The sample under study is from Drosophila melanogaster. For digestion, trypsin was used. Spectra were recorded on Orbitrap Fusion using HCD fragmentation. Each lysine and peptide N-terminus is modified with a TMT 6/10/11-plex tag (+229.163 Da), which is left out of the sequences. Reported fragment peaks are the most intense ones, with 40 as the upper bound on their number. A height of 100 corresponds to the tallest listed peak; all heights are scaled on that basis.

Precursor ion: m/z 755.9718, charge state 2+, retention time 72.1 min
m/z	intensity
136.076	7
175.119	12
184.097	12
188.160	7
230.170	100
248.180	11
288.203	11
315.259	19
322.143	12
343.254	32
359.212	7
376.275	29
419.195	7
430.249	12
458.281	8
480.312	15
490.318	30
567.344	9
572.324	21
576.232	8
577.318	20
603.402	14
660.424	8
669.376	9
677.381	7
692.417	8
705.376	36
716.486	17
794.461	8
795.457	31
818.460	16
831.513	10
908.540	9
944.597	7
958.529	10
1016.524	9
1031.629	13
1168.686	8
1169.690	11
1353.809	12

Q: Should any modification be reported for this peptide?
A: No, none.

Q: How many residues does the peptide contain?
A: Residue count: 9.

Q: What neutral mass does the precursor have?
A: The value is 1509.929 Da, the product of (m/z − 1.00728) and 2.

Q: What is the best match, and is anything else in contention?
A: LHSLDLINK
Conf.: secure, 99%
Alternatives: none close

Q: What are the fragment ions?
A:
mz,ion
376.28,y1 +K
490.32,y2 +N
603.40,y3 +I
716.49,y4 +L
831.51,y5 +D
944.60,y6 +L
1031.63,y7 +S
1168.69,y8 +H
343.25,b1 +L
480.31,b2 +H
567.34,b3 +S
795.46,b5 +LD
908.54,b6 +L
315.26,a1
230.17,cleaved tag
1169.69,y8 M+1

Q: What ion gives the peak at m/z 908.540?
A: You are looking at b6 at m/z 908.540, which corresponds to the first 6 residues (LHSLDL), charge 1+.

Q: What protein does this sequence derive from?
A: Cullin-associated NEDD8-dissociated protein 1 (Cand1, Q9VKY2), residues 667 to 675.

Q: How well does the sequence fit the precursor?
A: Taking 755.9715 as the calculated m/z, the error equals +0.4 ppm.